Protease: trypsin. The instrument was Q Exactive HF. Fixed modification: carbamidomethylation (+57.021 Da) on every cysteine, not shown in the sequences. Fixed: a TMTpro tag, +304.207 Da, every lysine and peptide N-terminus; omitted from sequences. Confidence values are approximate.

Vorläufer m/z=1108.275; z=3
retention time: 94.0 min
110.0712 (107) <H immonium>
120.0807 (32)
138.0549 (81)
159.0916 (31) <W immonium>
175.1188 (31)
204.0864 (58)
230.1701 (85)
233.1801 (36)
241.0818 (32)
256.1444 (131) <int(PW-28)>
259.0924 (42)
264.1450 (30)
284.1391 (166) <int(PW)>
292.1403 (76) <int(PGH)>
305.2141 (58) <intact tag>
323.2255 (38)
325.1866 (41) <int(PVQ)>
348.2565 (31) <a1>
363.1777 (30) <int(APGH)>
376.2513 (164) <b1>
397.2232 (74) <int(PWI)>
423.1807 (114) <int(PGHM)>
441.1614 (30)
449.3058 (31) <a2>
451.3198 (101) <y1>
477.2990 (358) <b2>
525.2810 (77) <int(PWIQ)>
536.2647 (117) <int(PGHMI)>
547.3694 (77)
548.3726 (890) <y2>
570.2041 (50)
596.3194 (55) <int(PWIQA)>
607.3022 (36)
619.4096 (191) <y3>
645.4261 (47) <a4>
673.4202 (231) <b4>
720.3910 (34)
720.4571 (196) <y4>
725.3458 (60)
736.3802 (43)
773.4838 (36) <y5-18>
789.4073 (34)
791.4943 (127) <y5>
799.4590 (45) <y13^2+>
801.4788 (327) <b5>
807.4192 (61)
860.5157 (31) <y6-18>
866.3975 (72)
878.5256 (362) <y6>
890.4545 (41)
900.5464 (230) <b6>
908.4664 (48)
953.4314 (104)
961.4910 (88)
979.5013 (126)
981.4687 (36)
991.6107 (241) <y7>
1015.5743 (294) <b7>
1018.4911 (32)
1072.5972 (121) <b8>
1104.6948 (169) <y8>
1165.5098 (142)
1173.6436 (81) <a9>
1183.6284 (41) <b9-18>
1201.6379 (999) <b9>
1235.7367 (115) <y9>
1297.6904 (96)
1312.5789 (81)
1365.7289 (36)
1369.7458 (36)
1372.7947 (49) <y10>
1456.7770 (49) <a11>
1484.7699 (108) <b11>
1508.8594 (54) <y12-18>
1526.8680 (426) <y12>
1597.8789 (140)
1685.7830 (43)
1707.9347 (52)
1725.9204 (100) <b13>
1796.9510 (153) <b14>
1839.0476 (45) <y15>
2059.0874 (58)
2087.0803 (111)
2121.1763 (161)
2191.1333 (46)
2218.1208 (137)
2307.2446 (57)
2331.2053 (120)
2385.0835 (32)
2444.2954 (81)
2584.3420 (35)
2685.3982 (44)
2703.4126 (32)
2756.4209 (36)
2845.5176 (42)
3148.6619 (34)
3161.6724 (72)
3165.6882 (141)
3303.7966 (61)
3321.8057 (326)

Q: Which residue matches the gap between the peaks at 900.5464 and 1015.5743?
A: Gap of 115.0279 observed, consistent with residue mass 115.0269 for aspartate (D).

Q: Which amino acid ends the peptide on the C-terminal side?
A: Lysine (K).

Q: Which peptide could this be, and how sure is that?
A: {"ATPVQVDGEPWIQAPGHMIISATAPK": 0.99}

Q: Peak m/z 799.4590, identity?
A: What appears at m/z 799.4590 is y13^2+, namely the last 13 residues (APGHMIISATAPK), charge 2+.

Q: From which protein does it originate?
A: Diacylglycerol kinase theta (Dgkq, D3ZEY4), residues 879 to 904.